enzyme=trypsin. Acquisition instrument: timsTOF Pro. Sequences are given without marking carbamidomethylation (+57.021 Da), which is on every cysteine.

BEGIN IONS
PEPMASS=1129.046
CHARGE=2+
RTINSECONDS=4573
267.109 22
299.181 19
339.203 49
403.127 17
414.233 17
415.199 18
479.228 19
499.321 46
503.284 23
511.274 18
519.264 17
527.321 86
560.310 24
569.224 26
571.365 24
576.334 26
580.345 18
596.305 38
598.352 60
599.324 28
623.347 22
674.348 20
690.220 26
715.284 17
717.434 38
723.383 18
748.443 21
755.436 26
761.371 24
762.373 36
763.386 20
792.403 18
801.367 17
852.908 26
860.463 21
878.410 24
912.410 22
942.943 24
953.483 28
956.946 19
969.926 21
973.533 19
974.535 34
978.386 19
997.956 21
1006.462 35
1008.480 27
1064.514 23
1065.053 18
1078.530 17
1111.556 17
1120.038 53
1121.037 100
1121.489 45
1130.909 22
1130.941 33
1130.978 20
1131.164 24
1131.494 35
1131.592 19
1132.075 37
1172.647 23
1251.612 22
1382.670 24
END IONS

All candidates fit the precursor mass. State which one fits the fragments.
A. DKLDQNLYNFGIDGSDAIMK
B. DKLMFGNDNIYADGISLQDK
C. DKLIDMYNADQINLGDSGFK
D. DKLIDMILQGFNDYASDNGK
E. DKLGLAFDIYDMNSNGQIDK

E: DKLGLAFDIYDMNSNGQIDK. Matched b and y ions by option: 1 for A, 1 for B, 2 for C, 0 for D and 13 for E.

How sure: confident
Fragment assignments:
527.321 → b5
598.352 → b6
1120.038 → p-18^2
339.203 → b3-18
499.321 → a5
1121.489 → y10
1006.462 → y9
761.371 → y7
560.310 → y5
1382.670 → b12
503.284 → y4
1251.612 → b11
860.463 → b8
674.348 → y6
973.533 → b9
580.345 → b6-18
414.233 → b4